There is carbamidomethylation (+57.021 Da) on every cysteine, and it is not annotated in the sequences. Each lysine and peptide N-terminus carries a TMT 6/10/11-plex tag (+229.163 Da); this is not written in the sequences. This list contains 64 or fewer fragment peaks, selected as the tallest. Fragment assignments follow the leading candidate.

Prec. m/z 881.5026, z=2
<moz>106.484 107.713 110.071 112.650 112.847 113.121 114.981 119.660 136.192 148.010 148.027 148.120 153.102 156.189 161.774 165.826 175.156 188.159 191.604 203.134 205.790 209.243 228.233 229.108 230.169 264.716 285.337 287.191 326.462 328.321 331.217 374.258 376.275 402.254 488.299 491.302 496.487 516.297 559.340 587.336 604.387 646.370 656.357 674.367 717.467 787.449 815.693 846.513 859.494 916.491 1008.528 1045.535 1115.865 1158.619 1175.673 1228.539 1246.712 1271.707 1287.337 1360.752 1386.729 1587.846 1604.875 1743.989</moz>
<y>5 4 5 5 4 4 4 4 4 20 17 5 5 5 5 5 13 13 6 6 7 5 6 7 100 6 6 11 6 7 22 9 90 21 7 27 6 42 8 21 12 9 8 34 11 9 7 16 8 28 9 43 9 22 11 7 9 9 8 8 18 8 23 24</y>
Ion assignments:
230.169 → whole tag
331.217 → b1
374.258 → a2
376.275 → y1
402.254 → b2
488.299 → a3
491.302 → y2
516.297 → b3
559.340 → a4
587.336 → b4
604.387 → y3
646.370 → a5
656.357 → b5-H2O
674.367 → b5
717.467 → y4
787.449 → b6
846.513 → y5
916.491 → b7
1045.535 → b8
1158.619 → b9
1175.673 → y8
1246.712 → y9
1271.707 → b10
1360.752 → y10
1386.729 → b11
Plausible peptides:
* TANASLEEIIDK, almost certain
Modified residues: only the fixed ones; Theoretical neutral mass: 1760.9926 Da; Mass error: -1.1 ppm; Cleavages seen: 11 of 11; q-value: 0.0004; From protein: Intermembrane lipid transfer protein VPS13C (Vps13c, Q8BX70); Species: Mus musculus; Order taken from the database: none

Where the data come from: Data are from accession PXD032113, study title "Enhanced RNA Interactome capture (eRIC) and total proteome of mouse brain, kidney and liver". The sample material stems from Mus musculus. Experimental condition: strain: C57BL/6J; genotype: wild type. The digestion used trypsin. Data were collected on Orbitrap Fusion Lumos.